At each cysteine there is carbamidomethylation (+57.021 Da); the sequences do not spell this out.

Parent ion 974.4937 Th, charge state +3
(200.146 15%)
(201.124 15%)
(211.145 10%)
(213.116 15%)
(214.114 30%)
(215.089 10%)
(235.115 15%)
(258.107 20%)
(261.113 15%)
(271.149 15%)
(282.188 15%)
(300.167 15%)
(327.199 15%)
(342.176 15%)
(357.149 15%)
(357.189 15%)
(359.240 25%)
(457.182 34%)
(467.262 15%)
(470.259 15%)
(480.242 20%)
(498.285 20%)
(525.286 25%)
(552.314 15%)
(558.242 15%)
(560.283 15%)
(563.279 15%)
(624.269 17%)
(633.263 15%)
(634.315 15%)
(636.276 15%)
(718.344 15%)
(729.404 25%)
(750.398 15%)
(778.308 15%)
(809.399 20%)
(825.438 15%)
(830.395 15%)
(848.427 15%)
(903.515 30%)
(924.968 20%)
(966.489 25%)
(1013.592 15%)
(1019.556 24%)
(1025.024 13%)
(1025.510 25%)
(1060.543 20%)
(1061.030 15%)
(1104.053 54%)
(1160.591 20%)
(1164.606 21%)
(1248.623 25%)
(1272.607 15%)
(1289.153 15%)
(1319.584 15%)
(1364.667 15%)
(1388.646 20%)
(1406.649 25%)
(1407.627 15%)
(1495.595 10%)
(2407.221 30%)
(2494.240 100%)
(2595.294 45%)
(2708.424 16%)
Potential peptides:
#1 VNLTSSLSAAEQALLSGDEDRLYEALR	fairly high, 90%
Mods: none; Formula: C124H205N35O46; Error: -6.3 ppm; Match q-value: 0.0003; Neutral mass: 2920.459 Da; Residues the ladder does not order: V1-N2, A10-E11, Q12-A13, L14-D18, E19-E24, A25-R27
Fragment ions:
- 359.240: y3 +ALR
- 1164.606: y9
- 825.438: y14^2+
- 924.968: y16^2+ +QA
- 1025.024: y18^2+ +AE
- 1060.543: y19^2+ +A
- 1104.053: y20^2+ +S
- 1160.591: y21^2+ +L
- 2407.221: y22 +S
- 2494.240: y23 +S
- 2595.294: y24 +T
- 2708.424: y25 +L
- 327.199: b3 +VNL
- 634.315: y5-NH3
- 903.515: y7-NH3
- 1406.649: y12-NH3
- 1289.153: y24-H2O^2+

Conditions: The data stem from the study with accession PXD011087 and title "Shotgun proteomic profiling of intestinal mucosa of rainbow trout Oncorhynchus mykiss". The biological material was derived from Oncorhynchus mykiss. Recorded for this sample: material: posterior intestinal mucosa; treatment: Yersinia ruckeri biotype 1 (CSF007-82) bath exposure; time: 3 days post exposure; extract: FASP tryptic digest. The protease used was trypsin. Which instrument? TripleTOF 5600.